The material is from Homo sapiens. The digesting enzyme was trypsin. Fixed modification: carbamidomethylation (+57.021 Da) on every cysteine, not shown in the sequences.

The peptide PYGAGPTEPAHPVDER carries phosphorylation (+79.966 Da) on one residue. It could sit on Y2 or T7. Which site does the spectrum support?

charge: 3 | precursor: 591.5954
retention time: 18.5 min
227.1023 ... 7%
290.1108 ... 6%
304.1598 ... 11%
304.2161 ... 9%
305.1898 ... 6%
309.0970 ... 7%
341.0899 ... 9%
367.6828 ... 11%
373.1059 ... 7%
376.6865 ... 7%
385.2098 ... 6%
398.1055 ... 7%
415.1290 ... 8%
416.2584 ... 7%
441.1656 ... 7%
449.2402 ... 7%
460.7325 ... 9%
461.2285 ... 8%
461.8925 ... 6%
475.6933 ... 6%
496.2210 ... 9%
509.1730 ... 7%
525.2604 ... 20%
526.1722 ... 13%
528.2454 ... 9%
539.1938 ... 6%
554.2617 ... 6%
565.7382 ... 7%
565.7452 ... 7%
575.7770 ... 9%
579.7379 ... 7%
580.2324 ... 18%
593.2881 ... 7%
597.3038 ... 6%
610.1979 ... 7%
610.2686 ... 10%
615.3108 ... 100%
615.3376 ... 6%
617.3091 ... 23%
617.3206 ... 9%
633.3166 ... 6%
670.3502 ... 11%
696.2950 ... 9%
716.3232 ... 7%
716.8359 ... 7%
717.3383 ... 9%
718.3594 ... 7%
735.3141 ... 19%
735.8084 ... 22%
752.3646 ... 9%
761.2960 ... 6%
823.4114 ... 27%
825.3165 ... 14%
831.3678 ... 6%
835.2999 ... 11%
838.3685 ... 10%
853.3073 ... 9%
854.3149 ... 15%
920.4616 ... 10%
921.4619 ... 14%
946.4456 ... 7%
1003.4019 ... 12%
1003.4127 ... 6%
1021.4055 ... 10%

PY(+79.97)GAGPTEPAHPVDER, with Y2 as the site. Ion(s) b2+ at 341.0899, b5+ at 526.1722 and y10++ at 575.7770: match for Y2, no match for T7.

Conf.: 99%
Annotation: int EP at 227.1023, y2+ at 304.1598, b2+ at 341.0899, y6-H2O++ at 367.6828, y6++ at 376.6865, b3+ at 398.1055, y8++ at 460.7325, y9++ at 525.2604, b5+ at 526.1722, y10++ at 575.7770, b11++ at 579.7379, y5-H2O+ at 597.3038, y5+ at 615.3108, int PAHPVD at 617.3091, y14++ at 716.8359, y14++ iso1 at 717.3383, b14++ at 735.3141, y6+ at 752.3646, y7+ at 823.4114, a8+ at 825.3165, b8-H2O+ at 835.2999, y15++ at 838.3685, b8+ at 853.3073, y8+ at 920.4616, b10-H2O+ at 1003.4019, b10+ at 1021.4055